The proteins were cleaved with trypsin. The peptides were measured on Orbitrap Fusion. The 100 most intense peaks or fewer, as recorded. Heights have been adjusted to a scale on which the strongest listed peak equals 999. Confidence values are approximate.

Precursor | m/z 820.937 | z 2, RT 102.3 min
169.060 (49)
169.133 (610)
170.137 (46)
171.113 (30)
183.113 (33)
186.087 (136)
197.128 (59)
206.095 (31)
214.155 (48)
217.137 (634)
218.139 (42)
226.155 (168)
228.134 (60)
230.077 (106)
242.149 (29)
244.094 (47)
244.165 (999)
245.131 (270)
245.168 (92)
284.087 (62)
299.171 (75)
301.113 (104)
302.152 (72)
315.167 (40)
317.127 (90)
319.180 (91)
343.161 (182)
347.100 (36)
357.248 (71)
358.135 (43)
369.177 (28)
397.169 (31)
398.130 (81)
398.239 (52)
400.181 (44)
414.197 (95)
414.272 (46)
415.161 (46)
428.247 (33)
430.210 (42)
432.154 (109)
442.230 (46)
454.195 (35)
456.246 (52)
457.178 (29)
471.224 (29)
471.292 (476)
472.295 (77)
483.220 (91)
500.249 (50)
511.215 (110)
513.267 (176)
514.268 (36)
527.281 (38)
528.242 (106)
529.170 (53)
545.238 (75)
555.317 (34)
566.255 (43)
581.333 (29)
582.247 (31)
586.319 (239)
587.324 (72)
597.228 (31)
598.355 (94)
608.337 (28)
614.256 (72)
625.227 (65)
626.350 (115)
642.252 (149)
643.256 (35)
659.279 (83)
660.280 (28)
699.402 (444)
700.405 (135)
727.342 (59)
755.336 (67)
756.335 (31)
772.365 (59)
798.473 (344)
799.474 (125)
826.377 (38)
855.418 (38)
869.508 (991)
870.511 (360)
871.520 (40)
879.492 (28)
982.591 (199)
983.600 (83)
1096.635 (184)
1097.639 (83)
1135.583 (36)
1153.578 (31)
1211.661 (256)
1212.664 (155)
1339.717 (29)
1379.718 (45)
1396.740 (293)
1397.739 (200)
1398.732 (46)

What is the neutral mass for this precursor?
1639.859 Da, where the mass equals 2 times (m/z − 1.00728).

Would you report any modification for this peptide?
None to report.

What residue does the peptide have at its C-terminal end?
K = lysine.

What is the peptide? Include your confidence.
{"LMGQDNIAVLDGGLPK": "high"}

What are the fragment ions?
y2 (244.17) | y9 (869.51) | a2 (217.14) | y5 (471.29) | y7 (699.40) | y9 13C (870.51) | y8 (798.47) | y14 (1396.74) | b2 (245.13) | y12 (1211.66) | y6 (586.32) | y14 13C (1397.74) | y10 (982.59) | y11 (1096.64) | int(DNI) (343.16) | y2-H2O (226.16) | y12 13C (1212.66) | b6-NH3 (642.25) | int(GQ) (186.09) | y7 13C (700.41) | y8 13C (799.47) | int(MGQD) (432.15) | int(DN) (230.08) | int(GQD) (301.11) | int(DNIA) (414.20) | y2 13C (245.17) | int(MGQ) (317.13) | y10 13C (983.60) | b6 (659.28) | y11 13C (1097.64) | y5 13C (472.30) | b5 (545.24) | int(NIA) (299.17) | y6 13C (587.32) | b3 (302.15) | y3 (357.25) | b7-NH3 (755.34) | int(NI) (228.13) | b7 (772.37) | int(NIAV) (398.24) | int(QD) (244.09) | y4 (414.27) | y14 13C2 (1398.73) | int(QDN) (358.14) | a2 13C (218.14) | b4 (430.21) | y9 13C2 (871.52) | b8-NH3 (826.38) | b6-NH3 13C (643.26) | b7-NH3 13C (756.34) | int(AV) (171.11) | y13 (1339.72) | b6 13C (660.28)